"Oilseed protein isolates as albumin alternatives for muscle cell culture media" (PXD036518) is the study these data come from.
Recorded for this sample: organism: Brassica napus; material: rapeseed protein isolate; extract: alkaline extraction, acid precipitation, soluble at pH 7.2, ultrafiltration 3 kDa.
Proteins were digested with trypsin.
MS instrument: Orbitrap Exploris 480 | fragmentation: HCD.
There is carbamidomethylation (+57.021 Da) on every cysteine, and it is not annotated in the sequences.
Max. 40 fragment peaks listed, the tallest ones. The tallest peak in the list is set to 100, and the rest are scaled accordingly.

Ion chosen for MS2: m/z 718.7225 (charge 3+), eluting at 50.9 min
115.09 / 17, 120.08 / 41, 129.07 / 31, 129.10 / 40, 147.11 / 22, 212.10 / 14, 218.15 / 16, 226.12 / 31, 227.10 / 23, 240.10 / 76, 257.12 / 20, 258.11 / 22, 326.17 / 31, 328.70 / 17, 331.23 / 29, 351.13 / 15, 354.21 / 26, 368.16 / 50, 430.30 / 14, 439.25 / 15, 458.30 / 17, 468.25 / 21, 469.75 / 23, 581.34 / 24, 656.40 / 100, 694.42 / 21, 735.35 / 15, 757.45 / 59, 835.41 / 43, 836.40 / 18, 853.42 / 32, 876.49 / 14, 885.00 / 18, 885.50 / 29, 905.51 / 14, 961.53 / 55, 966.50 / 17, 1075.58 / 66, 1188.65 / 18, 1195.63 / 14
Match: EQQPQKNILNGFTPEVLAK
Est. probability: 0.99
Could also be: none
Molecular formula: C96H156N26O30; Theoretical neutral mass: 2153.1481 Da; Matched intensity: 86%; Bonds covered: 12 of 18; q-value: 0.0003; Order taken from the database: E1-Q2, P4-N7, G11-F12, P14-E15
Explained peaks: 120.08 immonium F, 129.10 y1-H2O, 147.11 y1, 218.15 y2, 226.12 int QP, 227.10 int PE, 240.10 b2-H2O, 257.12 int QQ, 258.11 b2, 326.17 int PEV, 328.70 y6(2+), 331.23 y3, 354.21 int PQK, 368.16 b3-H2O, 430.30 y4, 439.25 int PEVL, 468.25 int PQKN, 581.34 int PQKNI, 656.40 y6, 694.42 int PQKNIL, 757.45 y7, 835.41 b7-H2O, 836.40 b7-NH3, 853.42 b7, 876.49 y16-NH3(2+), 885.00 y16(2+), 885.50 y16(2+) M+1, 961.53 y9, 966.50 b8, 1075.58 y10, 1188.65 y11